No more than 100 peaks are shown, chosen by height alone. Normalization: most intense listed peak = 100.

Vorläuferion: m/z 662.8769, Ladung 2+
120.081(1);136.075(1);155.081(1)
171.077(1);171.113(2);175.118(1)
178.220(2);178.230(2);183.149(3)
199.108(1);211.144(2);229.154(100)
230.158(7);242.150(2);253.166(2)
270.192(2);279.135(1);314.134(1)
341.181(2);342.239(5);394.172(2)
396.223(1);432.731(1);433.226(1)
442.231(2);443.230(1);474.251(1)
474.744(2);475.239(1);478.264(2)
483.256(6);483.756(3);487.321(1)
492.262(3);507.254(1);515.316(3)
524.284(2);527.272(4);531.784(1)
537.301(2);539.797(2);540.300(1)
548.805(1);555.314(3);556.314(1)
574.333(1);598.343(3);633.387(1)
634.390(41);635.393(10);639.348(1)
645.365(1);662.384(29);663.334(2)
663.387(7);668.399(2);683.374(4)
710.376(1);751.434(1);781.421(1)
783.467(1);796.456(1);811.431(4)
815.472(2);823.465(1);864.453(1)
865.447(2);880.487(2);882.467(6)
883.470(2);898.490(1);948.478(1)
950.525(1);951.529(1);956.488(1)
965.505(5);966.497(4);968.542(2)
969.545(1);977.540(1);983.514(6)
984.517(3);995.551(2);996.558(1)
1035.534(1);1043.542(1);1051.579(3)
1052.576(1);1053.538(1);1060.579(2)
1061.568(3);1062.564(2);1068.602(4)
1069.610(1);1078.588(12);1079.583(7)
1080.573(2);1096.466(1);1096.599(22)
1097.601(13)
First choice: TPDKLQQATLPI, 99%
PTMs: none
Molecular formula: C59H101N15O19
Precursor mass error: -0.4 ppm
Cleavages seen: 9 of 11
Source protein: Chymotrypsinogen B (P00767)
Measured neutral mass: 1323.739 Da
Specificity: one end was not made by the enzyme
Order not fixed by the main ion series: T1-P2, P11-I12
Ion assignments: a2 (171.113), b2 (199.108), y2-H2O (211.144), y2 (229.154), y2 M+1 (230.158), int(LQ) (242.150), b3 (314.134), int(PDK) (341.181), y3 (342.239), b8-H2O²⁺ (432.731), b8-NH3²⁺ (433.226), b4 (442.231), b4 M+1 (443.230), b9-H2O²⁺ (483.256), b9-H2O²⁺ M+1 (483.756), b9²⁺ (492.262), b5-H2O (537.301), b10-H2O²⁺ (539.797), b10-H2O²⁺ M+1 (540.300), b10²⁺ (548.805), b5 (555.314), b5 M+1 (556.314), b6 (683.374), b7 (811.431), b8-H2O (864.453), b8-NH3 (865.447), b8 (882.467), b8 M+1 (883.470), b9-H2O (965.505), b9 (983.514), b9 M+1 (984.517), a10 (1068.602), a10 M+1 (1069.610), b10-H2O (1078.588), b10-H2O M+1 (1079.583), b10 (1096.599), b10 M+1 (1097.601)

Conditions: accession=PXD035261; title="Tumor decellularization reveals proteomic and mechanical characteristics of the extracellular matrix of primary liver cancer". This one is from Homo sapiens. Digestion of the proteins employed trypsin. Setup: Orbitrap Fusion Lumos, HCD.